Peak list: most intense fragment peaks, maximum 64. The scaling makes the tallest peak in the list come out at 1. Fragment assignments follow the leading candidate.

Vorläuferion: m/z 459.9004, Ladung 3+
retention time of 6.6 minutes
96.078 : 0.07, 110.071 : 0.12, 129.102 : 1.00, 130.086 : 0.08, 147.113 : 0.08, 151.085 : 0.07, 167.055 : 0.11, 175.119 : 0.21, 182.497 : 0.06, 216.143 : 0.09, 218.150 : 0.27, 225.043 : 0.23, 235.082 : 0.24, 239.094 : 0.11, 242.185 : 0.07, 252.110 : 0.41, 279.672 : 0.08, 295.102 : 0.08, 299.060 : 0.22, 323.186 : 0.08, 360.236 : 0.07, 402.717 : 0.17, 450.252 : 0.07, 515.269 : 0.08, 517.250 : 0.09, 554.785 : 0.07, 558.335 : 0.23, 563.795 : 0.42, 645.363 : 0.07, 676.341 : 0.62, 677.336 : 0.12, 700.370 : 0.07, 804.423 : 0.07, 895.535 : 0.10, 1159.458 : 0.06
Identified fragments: Imm-H at 110.07, y1 at 175.12, b2-NH3 at 235.08, b2 at 252.11, y5++ at 279.67, y6++ at 323.19, y3 at 360.24, y10++ at 515.27, b5 at 517.25, y11-H2O++ at 554.79, y5 at 558.34, y11++ at 563.80, y6 at 645.36
Likeliest peptide: NHPPATDSPTGKR (0.99)
Chemical formula: C57H92N20O20 | Bonds covered: 7 of 12 | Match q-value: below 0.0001 | Residues whose order the peaks leave open: N1-H2, P4-A5, T6-D7, P9-T10, G11-K12

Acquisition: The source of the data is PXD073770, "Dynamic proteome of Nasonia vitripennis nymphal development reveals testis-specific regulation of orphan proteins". Sample origin: Nasonia vitripennis. The enzyme used for digestion was trypsin. Instrument | Q Exactive HF.